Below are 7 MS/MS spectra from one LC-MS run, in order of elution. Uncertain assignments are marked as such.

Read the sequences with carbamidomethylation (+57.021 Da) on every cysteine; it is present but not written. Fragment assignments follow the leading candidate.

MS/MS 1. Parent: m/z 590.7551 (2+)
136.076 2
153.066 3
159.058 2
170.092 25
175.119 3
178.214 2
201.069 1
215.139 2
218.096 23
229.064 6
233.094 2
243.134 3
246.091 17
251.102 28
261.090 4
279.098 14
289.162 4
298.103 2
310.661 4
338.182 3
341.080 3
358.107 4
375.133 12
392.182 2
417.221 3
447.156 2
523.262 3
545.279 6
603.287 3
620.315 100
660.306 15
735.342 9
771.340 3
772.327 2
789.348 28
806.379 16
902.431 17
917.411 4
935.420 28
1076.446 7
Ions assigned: 175.119: y(1); 338.182: y(2); 523.262: y(4); 620.315: y(5); 310.661: y(5) 2+; 735.342: y(6); 806.379: y(7); 935.420: y(8); 246.091: b(2); 375.133: b(3); 603.287: y(5)-NH3; 789.348: y(7)-NH3; 917.411: y(8)-H2O; 229.064: b(2)-NH3; 358.107: b(3)-NH3; 218.096: a(2); 233.094: ME-CO internal; 261.090: ME internal; 447.156: MEAD internal; 136.076: Imm-Y
Assignment: NMEADPGQYR
How sure: 0.99
Other possibilities: n/a
Mods: none | Elemental formula: C48H73N15O18S | Calculated monoisotopic mass: 1179.4979 Da | Error: -1.9 ppm

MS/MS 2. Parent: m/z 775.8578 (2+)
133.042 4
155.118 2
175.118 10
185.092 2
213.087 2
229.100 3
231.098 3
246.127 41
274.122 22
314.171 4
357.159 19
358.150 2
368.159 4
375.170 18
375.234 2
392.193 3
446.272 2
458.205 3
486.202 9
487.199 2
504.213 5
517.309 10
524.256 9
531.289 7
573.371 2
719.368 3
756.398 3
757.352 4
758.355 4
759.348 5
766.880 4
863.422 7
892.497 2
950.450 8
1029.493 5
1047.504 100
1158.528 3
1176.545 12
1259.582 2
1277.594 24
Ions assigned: 175.118: y(1); 375.234: y(3); 446.272: y(4); 517.309: y(5); 719.368: y(7); 863.422: y(9); 950.450: y(10); 1047.504: y(11); 524.256: y(11) 2+; 1176.545: y(12); 1277.594: y(13); 274.122: b(2); 375.170: b(3); 504.213: b(4); 1029.493: y(11)-H2O; 1158.528: y(12)-H2O; 1259.582: y(13)-H2O; 357.159: b(3)-H2O; 486.202: b(4)-H2O; 133.042: a(1); 246.127: a(2); 185.092: PS internal; 213.087: TE-H2O internal; 231.098: TE internal
Assignment: CLTEPSSGSDAASIR
How sure: 0.99
Other possibilities: n/a
Mods: only the fixed ones | Elemental formula: C61H103N19O26S | Calculated monoisotopic mass: 1549.7042 Da | Error: -2.1 ppm

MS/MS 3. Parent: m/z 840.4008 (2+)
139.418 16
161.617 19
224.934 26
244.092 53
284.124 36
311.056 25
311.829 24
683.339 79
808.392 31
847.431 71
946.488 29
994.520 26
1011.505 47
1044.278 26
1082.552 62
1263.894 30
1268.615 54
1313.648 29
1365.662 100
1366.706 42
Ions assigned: 1011.505: y(10); 1082.552: y(11); 1268.615: y(13); 1365.662: y(14); 683.339: y(14) 2+; 244.092: b(3); 284.124: DAP internal
Assignment: AGDAPGEAEAD[Dehydrated]GAGLQLR
How sure: 0.30
Other possibilities: AGDAPGEAE[Dehydrated]ADGAGLQLR (confidence 0.05); something else (confidence 0.65)
The site of the modification is ambiguous.

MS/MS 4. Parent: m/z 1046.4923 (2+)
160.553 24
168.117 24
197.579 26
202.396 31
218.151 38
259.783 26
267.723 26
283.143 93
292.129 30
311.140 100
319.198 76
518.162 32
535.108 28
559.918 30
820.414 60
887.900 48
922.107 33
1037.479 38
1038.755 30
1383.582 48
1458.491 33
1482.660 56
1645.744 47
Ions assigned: 218.151: y(2); 319.198: y(3); 311.140: b(2); 1383.582: b(11); 1482.660: b(12); 1645.744: b(13); 820.414: y(7)-H2O; 283.143: a(2); 1037.479: precursor-H2O 2+; 292.129: YQ internal
Assignment: YFICDVGNREEVYQTAK
How sure: 0.90
Other possibilities: n/a
Mods: only the fixed ones | Elemental formula: C92H138N24O30S | Calculated monoisotopic mass: 2090.9731 Da | Error: -1.5 ppm

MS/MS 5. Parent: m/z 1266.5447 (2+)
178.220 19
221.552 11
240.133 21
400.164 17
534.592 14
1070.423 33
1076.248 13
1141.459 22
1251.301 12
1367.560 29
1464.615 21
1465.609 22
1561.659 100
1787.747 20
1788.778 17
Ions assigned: 1070.423: y(9); 1141.459: y(10); 1367.560: y(12); 1464.615: y(13); 1561.659: y(14); 1787.747: y(16); 240.133: PAA internal; 400.164: PAAC internal; 1465.609: y(13) M+1
Assignment: LMTPAACPEPPPEAPTEDDHDEL
How sure: 0.90
Other possibilities: n/a
Mods: only the fixed ones | Elemental formula: C107H162N26O41S2 | Calculated monoisotopic mass: 2531.0832 Da | Error: -3.3 ppm

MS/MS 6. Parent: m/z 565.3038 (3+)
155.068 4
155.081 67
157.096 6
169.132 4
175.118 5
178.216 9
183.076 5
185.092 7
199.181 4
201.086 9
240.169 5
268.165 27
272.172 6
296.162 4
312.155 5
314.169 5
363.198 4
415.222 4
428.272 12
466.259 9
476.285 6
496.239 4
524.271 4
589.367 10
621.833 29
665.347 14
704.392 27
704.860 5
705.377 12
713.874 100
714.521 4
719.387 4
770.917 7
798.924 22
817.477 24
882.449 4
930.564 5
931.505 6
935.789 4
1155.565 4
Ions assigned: 175.118: y(1); 272.172: y(2); 428.272: y(3); 931.505: y(8); 466.259: y(8) 2+; 621.833: y(11) 2+; 665.347: y(12) 2+; 713.874: y(13) 2+; 798.924: y(15) 2+; 155.081: b(2); 268.165: b(3); 704.860: y(13)-H2O 2+; 240.169: a(3); 157.096: PS-CO internal; 185.092: PS internal; 312.155: PVD internal; 496.239: PSPVD internal
Assignment: PGLPSPVDFLAGDRPR
How sure: 0.99
Other possibilities: n/a
Mods: none | Elemental formula: C76H120N22O22 | Calculated monoisotopic mass: 1692.8948 Da | Error: -3.1 ppm

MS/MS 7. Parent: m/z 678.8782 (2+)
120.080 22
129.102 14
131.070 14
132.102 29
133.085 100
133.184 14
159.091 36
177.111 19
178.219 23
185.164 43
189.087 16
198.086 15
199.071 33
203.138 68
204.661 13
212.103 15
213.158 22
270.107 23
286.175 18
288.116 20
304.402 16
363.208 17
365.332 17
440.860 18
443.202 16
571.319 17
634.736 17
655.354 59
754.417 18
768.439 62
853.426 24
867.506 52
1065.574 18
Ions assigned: 132.102: y(1); 203.138: y(2); 213.158: b(2); 655.354: b(5); 768.439: b(6); 867.506: b(7); 1065.574: b(9)-H2O; 185.164: a(2); 270.107: DTA-H2O internal; 288.116: DTA internal; 443.202: WQQ internal; 159.091: Imm-W
Assignment: LVWQQLVDTAAL
How sure: 0.99
Other possibilities: n/a
Mods: none | Elemental formula: C63H101N15O18 | Calculated monoisotopic mass: 1355.7449 Da | Error: -2.2 ppm

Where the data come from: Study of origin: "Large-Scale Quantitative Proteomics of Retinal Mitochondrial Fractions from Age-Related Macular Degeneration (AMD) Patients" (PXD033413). Taxonomy: Homo sapiens. Sample details: material: retinal pigment epithelium, organelle-enriched fraction; clinical group: early AMD (Minnesota Grading System stage 2). The digestion used trypsin. Spectra from Orbitrap Fusion Lumos.